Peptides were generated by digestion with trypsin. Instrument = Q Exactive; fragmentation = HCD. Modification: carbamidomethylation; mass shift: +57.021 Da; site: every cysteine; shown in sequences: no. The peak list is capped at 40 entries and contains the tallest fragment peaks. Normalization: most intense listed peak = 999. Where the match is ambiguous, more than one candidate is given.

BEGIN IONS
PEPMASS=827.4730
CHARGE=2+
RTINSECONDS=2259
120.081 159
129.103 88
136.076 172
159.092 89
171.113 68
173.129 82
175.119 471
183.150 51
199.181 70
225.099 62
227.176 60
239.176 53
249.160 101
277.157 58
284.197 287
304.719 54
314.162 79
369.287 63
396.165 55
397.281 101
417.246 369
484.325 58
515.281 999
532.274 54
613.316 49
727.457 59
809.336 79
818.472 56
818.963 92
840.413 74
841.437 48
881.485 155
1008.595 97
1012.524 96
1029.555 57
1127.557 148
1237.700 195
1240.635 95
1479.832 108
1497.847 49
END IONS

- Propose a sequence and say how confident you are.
  IGLLLDMPLRDIER [near certain, 99%]

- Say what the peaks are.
  175.12 y1; 417.25 y3; 532.27 y4; 1029.56 y8; 515.28 y8^2; 171.11 b2; 284.20 b3; 397.28 b4; 1237.70 b11; 1479.83 b13; 881.49 y7-NH3; 1012.52 y8-NH3; 1127.56 y9-NH3; 1240.64 y10-NH3; 369.29 a4; 818.47 precursor-H2O^2; 818.96 precursor-NH3^2; 199.18 LL-CO internal; 227.18 LL internal

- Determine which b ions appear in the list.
  b2, b3, b4, b11 and b13.

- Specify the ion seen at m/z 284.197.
  Assignment for m/z 284.197: b3, i.e. the first 3 residues (IGL), charge 1+.

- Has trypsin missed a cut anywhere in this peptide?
  n = 1; after R10.

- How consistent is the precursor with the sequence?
  The calculated m/z equals 827.4715; accordingly, the error equals +1.9 ppm.